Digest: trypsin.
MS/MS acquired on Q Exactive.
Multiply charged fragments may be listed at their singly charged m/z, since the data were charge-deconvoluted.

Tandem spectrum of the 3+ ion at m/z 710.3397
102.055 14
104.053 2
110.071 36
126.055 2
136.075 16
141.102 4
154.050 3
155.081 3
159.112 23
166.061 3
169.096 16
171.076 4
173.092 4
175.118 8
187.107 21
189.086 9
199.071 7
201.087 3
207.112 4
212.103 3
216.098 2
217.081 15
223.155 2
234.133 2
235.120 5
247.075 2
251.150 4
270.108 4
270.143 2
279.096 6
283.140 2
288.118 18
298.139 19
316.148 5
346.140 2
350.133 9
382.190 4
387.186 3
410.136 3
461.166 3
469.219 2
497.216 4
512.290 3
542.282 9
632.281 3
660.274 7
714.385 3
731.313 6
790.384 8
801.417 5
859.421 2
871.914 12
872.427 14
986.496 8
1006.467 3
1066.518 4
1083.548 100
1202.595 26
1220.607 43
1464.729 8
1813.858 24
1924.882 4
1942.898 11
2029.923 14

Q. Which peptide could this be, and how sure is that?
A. VSEAYDMIHPNASTTHTVR, probability 99%

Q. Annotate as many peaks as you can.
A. 1083.548 = y10, 1220.607 = y11, 110.071 = immonium H, 1202.595 = y11-H2O, 1813.858 = y16, 159.112 = a2, 187.107 = b2, 298.139 = b3-H2O, 288.118 = internal SEA, 169.096 = b2-H2O, 136.075 = immonium Y, 217.081 = internal SE, 102.055 = immonium E, 2029.923 = y18, 871.914 = y15^2, 1942.898 = y17, 542.282 = y10^2, 350.133 = internal AYD, 189.086 = internal ST, 1464.729 = y13, 986.496 = y9, 175.118 = y1, 790.384 = y14^2, 199.071 = internal SE-H2O, 279.096 = internal YD, 801.417 = y7, 316.148 = b3, 235.120 = internal HP, 1066.518 = y10-NH3, 382.190 = internal MIH, 251.150 = internal IH, 497.216 = internal DMIH, 1924.882 = y17-H2O, 173.092 = internal EA-CO, 270.108 = internal SEA-H2O, 171.076 = internal ST-H2O, 410.136 = internal YDM, 201.087 = internal EA, 512.290 = y4, 714.385 = y6, 212.103 = internal PN, 1006.467 = y18-H2O^2, 387.186 = b4, 104.053 = immonium M, 223.155 = internal IH-CO, 283.140 = internal PNA, 247.075 = internal DM

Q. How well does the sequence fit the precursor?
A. Calculation gives m/z 710.3409, hence an error of -1.6 ppm.